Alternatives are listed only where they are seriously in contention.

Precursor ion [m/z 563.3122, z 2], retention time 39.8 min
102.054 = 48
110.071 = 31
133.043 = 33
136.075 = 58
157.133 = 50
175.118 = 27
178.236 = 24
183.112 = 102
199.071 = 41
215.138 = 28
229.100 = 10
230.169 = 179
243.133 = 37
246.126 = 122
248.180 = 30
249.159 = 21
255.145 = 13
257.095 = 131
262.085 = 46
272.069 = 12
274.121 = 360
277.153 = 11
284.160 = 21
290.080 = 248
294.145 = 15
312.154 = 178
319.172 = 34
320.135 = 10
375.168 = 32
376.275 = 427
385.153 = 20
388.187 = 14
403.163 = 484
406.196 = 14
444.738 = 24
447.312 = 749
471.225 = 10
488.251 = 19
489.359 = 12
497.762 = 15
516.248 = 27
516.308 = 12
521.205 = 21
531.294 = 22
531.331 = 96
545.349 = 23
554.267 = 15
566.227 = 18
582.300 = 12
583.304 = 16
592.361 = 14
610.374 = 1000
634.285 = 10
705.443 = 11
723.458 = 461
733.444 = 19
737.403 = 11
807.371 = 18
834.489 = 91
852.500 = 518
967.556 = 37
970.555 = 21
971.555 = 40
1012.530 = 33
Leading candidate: LC(cam)ELYAK(tmt) - medium; or IC(cam)ELYAK(tmt) - very low
Observed mass: 1124.610 Da
Ions assigned, taking the likeliest candidate: y3+ = 610.374, y2+ = 447.312, y5+ = 852.500, b3+ = 403.163, y4+ = 723.458, y1+ = 376.275, b2+ = 274.121, C(cam)E internal = 290.080, intact tag = 230.169, a2+ = 246.126, y5-H2O+ = 834.489, Imm-Y = 136.075, Imm-E = 102.054, C(cam)E-CO internal = 262.085, EL internal = 243.133, Imm-C(cam) = 133.043, y6+ = 1012.530, a3+ = 375.168, EL-CO internal = 215.138, b4+ = 516.248, LY-CO internal = 249.159, b3-H2O+ = 385.153, a4+ = 488.251, C(cam)ELY internal = 566.227, y6-H2O++ = 497.762, ELY internal = 406.196, ELY-H2O internal = 388.187, y3-H2O+ = 592.361, C(cam)E-H2O internal = 272.069, LY internal = 277.153, y4-H2O+ = 705.443

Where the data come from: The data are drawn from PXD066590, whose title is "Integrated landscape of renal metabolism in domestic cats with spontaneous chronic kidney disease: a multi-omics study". This one is from Felis catus. Experimental condition: material: kidney cortex. Digested with trypsin. Mass spectrometer used: Orbitrap Fusion Lumos.